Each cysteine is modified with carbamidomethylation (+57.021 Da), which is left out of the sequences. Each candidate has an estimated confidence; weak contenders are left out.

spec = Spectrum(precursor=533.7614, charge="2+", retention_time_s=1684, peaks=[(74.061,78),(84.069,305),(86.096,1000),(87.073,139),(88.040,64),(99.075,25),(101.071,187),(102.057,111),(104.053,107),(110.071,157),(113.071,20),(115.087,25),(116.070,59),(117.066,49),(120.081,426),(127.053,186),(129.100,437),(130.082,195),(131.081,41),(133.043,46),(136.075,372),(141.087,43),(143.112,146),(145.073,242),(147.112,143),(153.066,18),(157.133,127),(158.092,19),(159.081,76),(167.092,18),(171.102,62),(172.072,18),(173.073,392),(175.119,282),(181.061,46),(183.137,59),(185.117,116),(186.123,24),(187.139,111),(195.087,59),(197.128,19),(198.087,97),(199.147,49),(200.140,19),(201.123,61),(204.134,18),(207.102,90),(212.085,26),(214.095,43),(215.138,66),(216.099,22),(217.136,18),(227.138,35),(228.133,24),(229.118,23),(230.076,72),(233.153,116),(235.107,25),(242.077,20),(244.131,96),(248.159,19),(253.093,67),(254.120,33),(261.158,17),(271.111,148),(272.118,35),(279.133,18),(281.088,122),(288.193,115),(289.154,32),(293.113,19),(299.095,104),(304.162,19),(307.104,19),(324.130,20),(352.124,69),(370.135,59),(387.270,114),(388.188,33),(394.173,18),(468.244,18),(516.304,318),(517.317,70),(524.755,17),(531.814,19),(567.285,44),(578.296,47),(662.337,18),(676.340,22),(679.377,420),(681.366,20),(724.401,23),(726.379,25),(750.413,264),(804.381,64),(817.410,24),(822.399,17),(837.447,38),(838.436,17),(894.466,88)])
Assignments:
175.119 → y1 +R
387.270 → y3 +VL
679.377 → y5 +YE
750.413 → y6 +A
837.447 → y7 +S
894.466 → y8 +G
230.076 → b3 +GDG
158.092 → y1-NH3
299.095 → b4-H2O
370.135 → b5-H2O
524.755 → precursor-H2O++
198.087 → int GSA-H2O
216.099 → int GSA
86.096 → immonium L/I
88.040 → immonium D
136.075 → immonium Y
ID: GDGSAYEVLR [99%]
Modifications: none | Calculated monoisotopic mass: 1065.5091 Da | Error: -0.8 ppm | Intensity explained: 32% | Specificity: one end was not made by the enzyme | Order not fixed by the main ion series: G1-D2, Y6-E7, V8-L9

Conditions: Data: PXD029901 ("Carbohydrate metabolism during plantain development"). Origin (species): Musa AAB Group. Sample details: material: fruit pulp; extract: phenol extraction, ammonium acetate precipitation, tryptic digest. Digestion of the proteins employed trypsin. Spectrometer: Q Exactive.